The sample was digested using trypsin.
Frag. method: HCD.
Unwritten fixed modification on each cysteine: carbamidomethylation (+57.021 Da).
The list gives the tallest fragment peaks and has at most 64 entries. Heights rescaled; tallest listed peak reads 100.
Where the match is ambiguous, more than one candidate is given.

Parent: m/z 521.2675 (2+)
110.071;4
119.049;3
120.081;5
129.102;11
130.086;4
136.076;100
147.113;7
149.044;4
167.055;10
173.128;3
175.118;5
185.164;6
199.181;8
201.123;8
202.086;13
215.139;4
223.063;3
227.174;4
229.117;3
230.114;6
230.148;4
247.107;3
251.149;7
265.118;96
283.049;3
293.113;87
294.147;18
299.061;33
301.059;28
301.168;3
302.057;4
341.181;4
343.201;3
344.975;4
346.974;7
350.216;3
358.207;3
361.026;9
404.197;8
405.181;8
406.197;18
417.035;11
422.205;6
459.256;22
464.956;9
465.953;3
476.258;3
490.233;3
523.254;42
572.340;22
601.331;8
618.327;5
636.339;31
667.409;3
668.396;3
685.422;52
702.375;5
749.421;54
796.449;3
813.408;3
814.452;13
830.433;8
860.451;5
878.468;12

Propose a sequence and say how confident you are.
YELLTQM[Oxidation]K, probability 0.99

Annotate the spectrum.
129.10 y1-H2O; 130.09 y1-NH3; 136.08 imm Y; 147.11 y1; 199.18 internal LL-CO; 215.14 internal LT; 227.17 internal LL; 230.11 internal TQ; 230.15 y2-CH4SO; 265.12 a2; 293.11 b2; 294.15 y2; 358.21 y3-CH4SO; 404.20 y3-H2O; 405.18 y3-NH3; 406.20 b3; 422.21 y3; 459.26 y4-CH4SO; 490.23 internal LTQM[Oxidation]; 523.25 y4; 572.34 y5-CH4SO; 618.33 y5-H2O; 636.34 y5; 685.42 y6-CH4SO; 749.42 y6; 860.45 y7-H2O; 878.47 y7

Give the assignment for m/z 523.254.
Peak at m/z 523.254, assigned y4: the last 4 residues (TQMK), charge 1+.